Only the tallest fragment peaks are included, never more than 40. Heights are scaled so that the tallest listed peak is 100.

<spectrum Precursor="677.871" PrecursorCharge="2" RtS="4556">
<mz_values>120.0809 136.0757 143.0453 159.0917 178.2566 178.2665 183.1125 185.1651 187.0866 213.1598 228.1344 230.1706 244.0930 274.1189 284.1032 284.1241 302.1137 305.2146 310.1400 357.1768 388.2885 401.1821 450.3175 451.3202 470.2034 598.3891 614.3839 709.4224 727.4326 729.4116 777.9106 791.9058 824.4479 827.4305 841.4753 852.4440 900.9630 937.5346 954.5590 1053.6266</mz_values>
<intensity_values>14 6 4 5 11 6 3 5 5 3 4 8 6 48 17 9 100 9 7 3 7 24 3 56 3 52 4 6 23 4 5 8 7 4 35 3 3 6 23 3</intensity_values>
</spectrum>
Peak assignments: F immonium = 120.08, W immonium = 159.09, internal VL-CO = 185.17, internal VL = 213.16, internal LN = 228.13, internal NE = 244.09, a2 = 274.12, b2-H2O = 284.10, b2 = 302.11, tag ion = 305.21, internal LNE = 357.18, b3 = 401.18, y1 = 451.32, y2 = 598.39, y3-H2O = 709.42, y3 = 727.43, y4-NH3 = 824.45, y4 = 841.48, y5-NH3 = 937.53, y5 = 954.56, y6 = 1053.63
Possible peptides:
1) DWVLNEFK(tmtpro), 0.99
Mods: a TMTpro tag on K8 | Chemical formula: C58[13C]7H96N12[15N]2O17 | Calculated monoisotopic mass: 1353.7253 Da | Matched intensity: 81% | Protein: Probable ATP-dependent RNA helicase DDX5 (Ddx5, Q61656) | Residues: 381-388 | Species: Mus musculus

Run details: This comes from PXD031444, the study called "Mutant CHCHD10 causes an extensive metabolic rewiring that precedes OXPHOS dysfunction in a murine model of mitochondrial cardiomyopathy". The sample comes from Mus musculus. The sample: material: heart. For digestion, trypsin was used. Instrument: Orbitrap Fusion Lumos (fragmentation by HCD).